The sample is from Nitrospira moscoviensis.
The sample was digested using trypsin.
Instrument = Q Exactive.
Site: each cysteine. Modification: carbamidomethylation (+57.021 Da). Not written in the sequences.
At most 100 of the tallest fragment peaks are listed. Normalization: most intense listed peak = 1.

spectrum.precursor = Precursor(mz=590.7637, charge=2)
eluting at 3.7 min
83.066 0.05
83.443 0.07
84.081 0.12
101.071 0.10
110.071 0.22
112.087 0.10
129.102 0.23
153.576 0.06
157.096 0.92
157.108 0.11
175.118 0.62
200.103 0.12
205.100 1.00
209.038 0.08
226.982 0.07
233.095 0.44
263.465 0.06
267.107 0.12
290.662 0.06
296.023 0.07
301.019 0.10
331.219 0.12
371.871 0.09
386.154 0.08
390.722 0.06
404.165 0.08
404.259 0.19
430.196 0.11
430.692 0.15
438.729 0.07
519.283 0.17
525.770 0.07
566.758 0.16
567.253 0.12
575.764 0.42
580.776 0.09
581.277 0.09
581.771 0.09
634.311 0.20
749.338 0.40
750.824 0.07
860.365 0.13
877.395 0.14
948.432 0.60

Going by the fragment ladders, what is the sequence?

The 2+ precursor at m/z 590.7637 corresponds to a neutral mass of 1179.513 Da.

y ions: C-terminus first, starting mass water plus a proton (19.018):
y1 175.118: +156.100 = R
y3 404.259: +229.141 = a gap (could be K + T, in either order)
y4 519.283: +115.024 = D
y5 634.311: +115.028 = D
y6 749.338: +115.027 = D
y7 877.395: +128.057 = Q
y8 948.432: +71.037 = A
Difference between MH+ and the last y ion: 232.09 = a gap (could be M + T, in either order)

So far the sequence reads {232.09}AQDDD{229.141}R, with masses in place of the unread parts.

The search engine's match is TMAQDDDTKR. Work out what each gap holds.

232.09: TM, 232.088 by calculation
229.141: TK, 229.143 by calculation
Total: 1179.519 Da calculated, 1179.513 Da from the precursor.

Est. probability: 0.99
Fragment matches:
immonium K-17 84.081
immonium Q 101.071
immonium R-17 112.087
y1-18 157.108
y1 175.118
internal AQ 200.103
a2 205.100
b2 233.095
y3 404.259
y7-18(2+) 430.196
y7-17(2+) 430.692
y4 519.283
y5 634.311
y6 749.338
y7-17 860.365
y7 877.395
y8 948.432